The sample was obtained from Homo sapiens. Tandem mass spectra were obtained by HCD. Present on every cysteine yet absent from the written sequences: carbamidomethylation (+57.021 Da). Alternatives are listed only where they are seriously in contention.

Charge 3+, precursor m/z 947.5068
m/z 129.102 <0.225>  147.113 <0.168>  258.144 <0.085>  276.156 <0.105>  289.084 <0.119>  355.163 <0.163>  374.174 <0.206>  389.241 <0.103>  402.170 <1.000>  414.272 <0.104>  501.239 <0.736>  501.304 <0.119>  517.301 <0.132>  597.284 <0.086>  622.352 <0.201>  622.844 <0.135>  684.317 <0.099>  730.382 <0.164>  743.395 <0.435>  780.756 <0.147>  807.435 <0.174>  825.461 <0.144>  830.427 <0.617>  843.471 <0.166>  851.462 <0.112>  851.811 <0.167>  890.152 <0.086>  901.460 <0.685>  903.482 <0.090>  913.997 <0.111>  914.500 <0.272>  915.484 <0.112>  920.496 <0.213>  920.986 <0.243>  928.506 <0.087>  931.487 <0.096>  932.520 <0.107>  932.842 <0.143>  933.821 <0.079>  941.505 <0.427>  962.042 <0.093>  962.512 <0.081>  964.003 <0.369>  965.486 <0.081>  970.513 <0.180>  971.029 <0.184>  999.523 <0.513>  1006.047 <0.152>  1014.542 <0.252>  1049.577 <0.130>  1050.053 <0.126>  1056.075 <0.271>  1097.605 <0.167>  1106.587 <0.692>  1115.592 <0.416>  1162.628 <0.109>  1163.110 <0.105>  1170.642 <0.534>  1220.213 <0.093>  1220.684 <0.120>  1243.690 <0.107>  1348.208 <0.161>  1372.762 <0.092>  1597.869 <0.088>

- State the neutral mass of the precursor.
  2839.499 Da [(m/z − 1.00728) × 3].

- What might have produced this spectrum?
  [Acetyl]-EKNSQLERENTLLKTLASPEQLEK
Est. probability: 0.98

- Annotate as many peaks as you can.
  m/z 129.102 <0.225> [y1-H2O]  147.113 <0.168> [y1]  258.144 <0.085> [y2-H2O]  276.156 <0.105> [y2]  289.084 <0.119> [unassigned]  355.163 <0.163> [int. PEQ]  374.174 <0.206> [unassigned]  389.241 <0.103> [y3]  402.170 <1.000> [unassigned]  414.272 <0.104> [int. KTLA]  501.239 <0.736> [b4]  501.304 <0.119> [unassigned]  517.301 <0.132> [y4]  597.284 <0.086> [unassigned]  622.352 <0.201> [y11^2+]  622.844 <0.135> [unassigned]  684.317 <0.099> [unassigned]  730.382 <0.164> [unassigned]  743.395 <0.435> [y6]  780.756 <0.147> [unassigned]  807.435 <0.174> [unassigned]  825.461 <0.144> [unassigned]  830.427 <0.617> [y7]  843.471 <0.166> [unassigned]  851.462 <0.112> [unassigned]  851.811 <0.167> [unassigned]  890.152 <0.086> [unassigned]  901.460 <0.685> [y8]  903.482 <0.090> [unassigned]  913.997 <0.111> [b15^2+]  914.500 <0.272> [unassigned]  915.484 <0.112> [unassigned]  920.496 <0.213> [unassigned]  920.986 <0.243> [unassigned]  928.506 <0.087> [unassigned]  931.487 <0.096> [unassigned]  932.520 <0.107> [unassigned]  932.842 <0.143> [unassigned]  933.821 <0.079> [unassigned]  941.505 <0.427> [p-H2O^3+]  962.042 <0.093> [unassigned]  962.512 <0.081> [unassigned]  964.003 <0.369> [unassigned]  965.486 <0.081> [unassigned]  970.513 <0.180> [b16^2+]  971.029 <0.184> [unassigned]  999.523 <0.513> [unassigned]  1006.047 <0.152> [b17^2+]  1014.542 <0.252> [y9]  1049.577 <0.130> [b18^2+]  1050.053 <0.126> [y18^2+]  1056.075 <0.271> [unassigned]  1097.605 <0.167> [y10-H2O]  1106.587 <0.692> [unassigned]  1115.592 <0.416> [y10]  1162.628 <0.109> [b20^2+]  1163.110 <0.105> [unassigned]  1170.642 <0.534> [y20^2+]  1220.213 <0.093> [unassigned]  1220.684 <0.120> [unassigned]  1243.690 <0.107> [y11]  1348.208 <0.161> [unassigned]  1372.762 <0.092> [unassigned]  1597.869 <0.088> [unassigned]

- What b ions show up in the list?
  b4, b15, b16, b17, b18 and b20.

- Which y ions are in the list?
  y1, y2, y3, y4, y6, y7, y8, y9, y10, y11, y18 and y20.

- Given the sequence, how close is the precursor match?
  m/z (calc) = 947.5048; error = +2.1 ppm.

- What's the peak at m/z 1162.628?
  At m/z 1162.628 the ion is b20^2+, which denotes the first 20 residues (EKNSQLERENTLLKTLASPE), charge 2+.